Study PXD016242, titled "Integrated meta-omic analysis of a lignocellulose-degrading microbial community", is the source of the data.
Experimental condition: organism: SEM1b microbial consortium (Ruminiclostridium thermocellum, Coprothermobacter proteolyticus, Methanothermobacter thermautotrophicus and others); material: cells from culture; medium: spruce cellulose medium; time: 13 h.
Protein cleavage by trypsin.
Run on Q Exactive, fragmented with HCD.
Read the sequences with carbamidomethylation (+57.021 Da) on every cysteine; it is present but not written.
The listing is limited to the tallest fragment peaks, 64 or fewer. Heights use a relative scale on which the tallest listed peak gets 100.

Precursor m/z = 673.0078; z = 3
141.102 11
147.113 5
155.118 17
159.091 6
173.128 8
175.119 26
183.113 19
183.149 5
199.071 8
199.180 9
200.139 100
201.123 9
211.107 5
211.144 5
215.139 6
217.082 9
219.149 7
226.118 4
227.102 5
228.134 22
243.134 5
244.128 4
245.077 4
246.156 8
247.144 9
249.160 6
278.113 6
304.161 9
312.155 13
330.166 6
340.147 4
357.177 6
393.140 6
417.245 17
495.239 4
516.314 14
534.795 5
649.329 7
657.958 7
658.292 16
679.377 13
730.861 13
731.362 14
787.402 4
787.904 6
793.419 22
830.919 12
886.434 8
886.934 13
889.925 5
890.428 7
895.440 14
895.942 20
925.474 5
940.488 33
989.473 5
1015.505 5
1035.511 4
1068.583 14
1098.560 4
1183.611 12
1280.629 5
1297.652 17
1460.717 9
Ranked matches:
1. NIESLYNDKFNYVIER - 99%
PTMs: none
Calculated mass: 2015.9953 Da
Precursor error: +3.1 ppm
Bonds covered: 14 of 15
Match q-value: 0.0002
Protein's organism: Tepidanaerobacter acetatoxydans
Observed mass: 2016.002 Da
Order taken from the database: N1-I2
Identified fragments: a2 at 200.139 | y7 at 940.488 | y1 at 175.119 | b2 at 228.134 | y6 at 793.419 | y14^2 isotope at 895.942 | int SL-18 at 183.113 | y10 at 1297.652 | y3 at 417.245 | y14^2 at 895.440 | y8 at 1068.583 | y4 at 516.314 | y11^2 isotope at 731.362 | int IES-18 at 312.155 | y14-17^2 at 886.934 | y11^2 at 730.861 | y5 at 679.377 | y13^2 at 830.919 | y9 at 1183.611 | int ES at 217.082 | int SL at 201.123 | y2 at 304.161 | y11 at 1460.717 | y14-18^2 at 886.434 | int SL-28 at 173.128 | int ES-18 at 199.071 | y10^2 at 649.329 | b3 at 357.177 | int IE-28 at 215.139 | int IES at 330.166 | int YN at 278.113 | int YND at 393.140 | y12^2 isotope at 787.904 | b2-17 at 211.107 | int IE at 243.134 | y10-17 at 1280.629 | y8^2 at 534.795 | y12^2 at 787.402 | int DK at 244.128 | b3-17 at 340.147